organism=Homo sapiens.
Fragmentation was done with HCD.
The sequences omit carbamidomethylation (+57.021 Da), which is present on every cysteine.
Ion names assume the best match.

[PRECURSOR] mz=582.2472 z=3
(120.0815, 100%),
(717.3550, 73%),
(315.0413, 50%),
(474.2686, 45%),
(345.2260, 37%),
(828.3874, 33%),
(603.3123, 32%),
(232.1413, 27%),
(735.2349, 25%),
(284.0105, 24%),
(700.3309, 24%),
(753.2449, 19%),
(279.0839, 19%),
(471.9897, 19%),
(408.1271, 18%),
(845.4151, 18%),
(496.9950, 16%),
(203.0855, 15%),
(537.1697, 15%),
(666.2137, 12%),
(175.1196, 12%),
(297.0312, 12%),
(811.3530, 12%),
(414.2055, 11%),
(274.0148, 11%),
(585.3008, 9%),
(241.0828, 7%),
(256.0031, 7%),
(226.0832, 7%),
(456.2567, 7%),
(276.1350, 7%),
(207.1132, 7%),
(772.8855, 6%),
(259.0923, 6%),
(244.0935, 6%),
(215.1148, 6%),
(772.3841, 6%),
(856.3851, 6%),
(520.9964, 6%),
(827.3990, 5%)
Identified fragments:
- 175.12: y1
- 232.14: y2
- 345.23: y3
- 474.27: y4
- 603.31: y5
- 717.36: y6
- 845.42: y7
- 279.08: b2
- 408.13: b3
- 537.17: b4
- 666.21: b5
- 753.24: b6
- 215.11: y2-NH3
- 456.26: y4-H2O
- 585.30: y5-H2O
- 700.33: y6-NH3
- 827.40: y7-H2O
- 828.39: y7-NH3
- 414.21: y7-H2O++
- 735.23: b6-H2O
- 226.08: internal NE-H2O
- 241.08: internal EE-H2O
- 244.09: internal NE
- 259.09: internal EE
- 276.14: internal FQ
- 120.08: imm(F)
Candidate: M(ox)MEEESFQNEEIGR - moderate; else MM(ox)EEESFQNEEIGR - very weak